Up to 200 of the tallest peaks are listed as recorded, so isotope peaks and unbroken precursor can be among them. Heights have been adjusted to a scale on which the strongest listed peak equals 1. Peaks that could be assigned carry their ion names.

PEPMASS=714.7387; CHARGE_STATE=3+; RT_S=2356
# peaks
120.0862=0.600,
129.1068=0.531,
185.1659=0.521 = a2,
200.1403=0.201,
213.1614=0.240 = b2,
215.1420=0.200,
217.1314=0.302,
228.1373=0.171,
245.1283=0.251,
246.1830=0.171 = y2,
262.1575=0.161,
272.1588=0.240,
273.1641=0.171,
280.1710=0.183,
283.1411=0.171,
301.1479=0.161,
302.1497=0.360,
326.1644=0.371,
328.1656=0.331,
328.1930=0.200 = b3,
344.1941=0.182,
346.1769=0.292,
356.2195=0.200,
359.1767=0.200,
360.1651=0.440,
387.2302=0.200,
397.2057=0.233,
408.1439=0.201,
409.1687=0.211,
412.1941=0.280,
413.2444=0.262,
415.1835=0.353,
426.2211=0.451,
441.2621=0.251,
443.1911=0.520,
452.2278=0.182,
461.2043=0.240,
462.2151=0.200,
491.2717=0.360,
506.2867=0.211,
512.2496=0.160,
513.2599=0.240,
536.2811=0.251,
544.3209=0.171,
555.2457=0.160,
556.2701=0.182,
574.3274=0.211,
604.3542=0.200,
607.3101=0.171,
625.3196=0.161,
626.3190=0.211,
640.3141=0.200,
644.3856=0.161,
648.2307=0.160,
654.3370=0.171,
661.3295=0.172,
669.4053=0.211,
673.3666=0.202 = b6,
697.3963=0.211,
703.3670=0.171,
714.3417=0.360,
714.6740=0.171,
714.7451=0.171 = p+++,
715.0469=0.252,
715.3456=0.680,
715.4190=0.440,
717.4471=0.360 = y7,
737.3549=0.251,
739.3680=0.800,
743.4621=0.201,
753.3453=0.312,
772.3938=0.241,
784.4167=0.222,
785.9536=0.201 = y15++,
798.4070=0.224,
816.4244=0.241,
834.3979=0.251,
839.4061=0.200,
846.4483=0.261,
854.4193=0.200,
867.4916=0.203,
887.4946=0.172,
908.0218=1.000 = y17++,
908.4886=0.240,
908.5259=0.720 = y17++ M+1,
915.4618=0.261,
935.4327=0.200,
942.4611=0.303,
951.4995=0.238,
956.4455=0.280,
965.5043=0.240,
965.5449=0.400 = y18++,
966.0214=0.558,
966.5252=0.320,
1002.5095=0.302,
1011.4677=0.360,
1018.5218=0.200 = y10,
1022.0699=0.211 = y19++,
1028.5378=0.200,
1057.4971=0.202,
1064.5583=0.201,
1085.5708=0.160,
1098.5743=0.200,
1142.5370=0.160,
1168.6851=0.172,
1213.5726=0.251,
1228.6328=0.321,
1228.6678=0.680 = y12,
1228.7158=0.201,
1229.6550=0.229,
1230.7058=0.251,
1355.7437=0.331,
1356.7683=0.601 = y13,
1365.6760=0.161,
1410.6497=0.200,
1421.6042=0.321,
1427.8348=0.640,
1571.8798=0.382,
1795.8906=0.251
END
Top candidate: VIDPFTIKPLDADLIASSVK
Confidence in the match: secure, 99%
Modified residues: none | Elemental formula: C99H164N22O30 | Calculated monoisotopic mass: 2141.1984 Da | Precursor mass error: -1.9 ppm | Protein: transketolase (TASK_LOCUS1496, A0A0R3VVR9) | Location: 510-529 | Precursor neutral mass: 2141.194 Da | Order not fixed by the main ion series: P4-F5, P9-L10, D11-D13, L14-S18, V19-K20

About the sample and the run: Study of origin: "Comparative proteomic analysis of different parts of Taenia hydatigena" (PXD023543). Origin (species): Taenia hydatigena. The digestion used trypsin. Instrument for these spectra: TripleTOF 5600.